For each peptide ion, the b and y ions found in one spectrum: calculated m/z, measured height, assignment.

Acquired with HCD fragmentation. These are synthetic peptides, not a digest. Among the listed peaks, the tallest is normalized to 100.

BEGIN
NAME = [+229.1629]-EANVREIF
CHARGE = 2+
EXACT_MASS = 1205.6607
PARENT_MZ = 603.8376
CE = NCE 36
| mass | norm. int. | Ion |
| :-: | :-: | :-: |
| 928.505 | 3 | b(6) |
| 848.462 | 63 | y(7) |
| 777.425 | 11 | y(6) |
| 663.382 | 11 | y(5) |
| 643.361 | 54 | b(4) |
| 564.314 | 9 | y(4) |
| 544.293 | 100 | b(3) |
| 521.298 | 22 | b(7)++ |
| 464.756 | 76 | b(6)++ |
| 430.250 | 20 | b(2) |
| 400.235 | 69 | b(5)++ |
| 359.213 | 27 | b(1) |
| 279.170 | 7 | y(2) |
| 166.086 | 18 | y(1) |
END

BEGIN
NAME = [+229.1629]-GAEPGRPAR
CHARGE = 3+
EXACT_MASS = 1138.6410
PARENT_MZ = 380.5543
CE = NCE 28
| mass | norm. int. | Ion |
| :-: | :-: | :-: |
| 641.346 | 2 | b(5) |
| 487.271 | 53 | b(3) |
| 483.272 | 6 | b(8)++ |
| 427.236 | 1 | y(8)++ |
| 399.227 | 7 | b(6)++ |
| 358.229 | 15 | b(2) |
| 343.209 | 19 | y(3) |
| 327.196 | 100 | y(6)++ |
| 287.192 | 1 | b(1) |
| 175.119 | 7 | y(1) |
| 172.108 | 2 | y(3)++ |
END

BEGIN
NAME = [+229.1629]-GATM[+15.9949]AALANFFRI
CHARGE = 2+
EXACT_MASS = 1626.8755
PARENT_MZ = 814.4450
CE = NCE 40
| mass | norm. int. | Ion |
| :-: | :-: | :-: |
| 1046.550 | 8 | b(9) |
| 1022.578 | 44 | y(9) |
| 951.541 | 27 | y(8) |
| 932.507 | 12 | b(8) |
| 880.504 | 23 | y(7) |
| 861.470 | 15 | b(7) |
| 767.420 | 42 | y(6) |
| 748.386 | 58 | b(6) |
| 696.383 | 23 | y(5) |
| 677.349 | 23 | b(5) |
| 606.312 | 15 | b(4) |
| 582.340 | 19 | y(4) |
| 459.276 | 77 | b(3) |
| 435.271 | 25 | y(3) |
| 358.229 | 100 | b(2) |
| 288.203 | 23 | y(2) |
| 287.192 | 92 | b(1) |
END

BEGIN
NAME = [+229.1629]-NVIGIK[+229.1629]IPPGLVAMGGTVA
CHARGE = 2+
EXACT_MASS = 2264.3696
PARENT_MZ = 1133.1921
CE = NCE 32
| mass | norm. int. | Ion |
| :-: | :-: | :-: |
| 1660.093 | 3 | b(12) |
| 1561.024 | 4 | b(11) |
| 1196.813 | 100 | b(7) |
| 1182.655 | 2 | y(13) |
| 1088.668 | 19 | b(18)++ |
| 1083.729 | 49 | b(6) |
| 1069.571 | 77 | y(12) |
| 1039.134 | 59 | b(17)++ |
| 988.610 | 36 | b(16)++ |
| 972.518 | 4 | y(11) |
| 960.099 | 29 | b(15)++ |
| 931.589 | 43 | b(14)++ |
| 866.068 | 99 | b(13)++ |
| 830.550 | 65 | b(12)++ |
| 781.016 | 41 | b(11)++ |
| 726.471 | 14 | b(5) |
| 724.474 | 12 | b(10)++ |
| 613.387 | 10 | b(4) |
| 606.292 | 5 | y(7) |
| 556.366 | 23 | b(3) |
| 535.254 | 3 | y(6) |
| 443.282 | 18 | b(2) |
| 404.214 | 2 | y(5) |
| 344.213 | 10 | b(1) |
| 189.123 | 2 | y(2) |
END

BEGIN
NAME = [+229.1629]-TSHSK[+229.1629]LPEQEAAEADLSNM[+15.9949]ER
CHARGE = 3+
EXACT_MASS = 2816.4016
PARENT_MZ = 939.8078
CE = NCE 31
| mass | norm. int. | Ion |
| :-: | :-: | :-: |
| 1705.733 | 6 | y(15) |
| 1479.638 | 6 | y(13) |
| 1222.537 | 12 | y(11) |
| 1151.500 | 19 | y(10) |
| 1132.057 | 6 | y(18)++ |
| 1127.092 | 12 | b(17)++ |
| 1112.683 | 12 | b(6) |
| 1083.576 | 12 | b(16)++ |
| 1080.463 | 19 | y(9) |
| 1027.034 | 75 | b(15)++ |
| 969.520 | 25 | b(14)++ |
| 951.420 | 19 | y(8) |
| 934.002 | 25 | b(13)++ |
| 880.383 | 6 | y(7) |
| 869.480 | 50 | b(12)++ |
| 833.962 | 38 | b(11)++ |
| 798.443 | 50 | b(10)++ |
| 765.356 | 44 | y(6) |
| 733.922 | 25 | b(9)++ |
| 669.893 | 44 | b(8)++ |
| 652.272 | 6 | y(5) |
| 605.371 | 6 | b(7)++ |
| 556.845 | 100 | b(6)++ |
| 555.309 | 12 | b(3) |
| 500.303 | 31 | b(5)++ |
| 418.250 | 6 | b(2) |
| 331.218 | 12 | b(1) |
| 175.119 | 19 | y(1) |
END

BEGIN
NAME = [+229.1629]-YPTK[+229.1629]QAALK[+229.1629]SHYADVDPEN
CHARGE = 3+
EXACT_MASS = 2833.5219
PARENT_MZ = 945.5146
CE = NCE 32
| mass | norm. int. | Ion |
| :-: | :-: | :-: |
| 1238.694 | 75 | b(16)++ |
| 1221.655 | 5 | y(18)++ |
| 1181.180 | 10 | b(15)++ |
| 1131.646 | 25 | b(14)++ |
| 1074.133 | 10 | b(13)++ |
| 1038.614 | 10 | b(12)++ |
| 957.082 | 15 | b(11)++ |
| 888.553 | 10 | b(10)++ |
| 845.037 | 20 | b(9)++ |
| 666.408 | 15 | b(8)++ |
| 609.866 | 15 | b(7)++ |
| 574.347 | 10 | b(6)++ |
| 538.829 | 5 | b(5)++ |
| 474.183 | 20 | y(4) |
| 393.234 | 45 | b(1) |
| 359.156 | 100 | y(3) |
| 262.103 | 5 | y(2) |
| 133.061 | 5 | y(1) |
END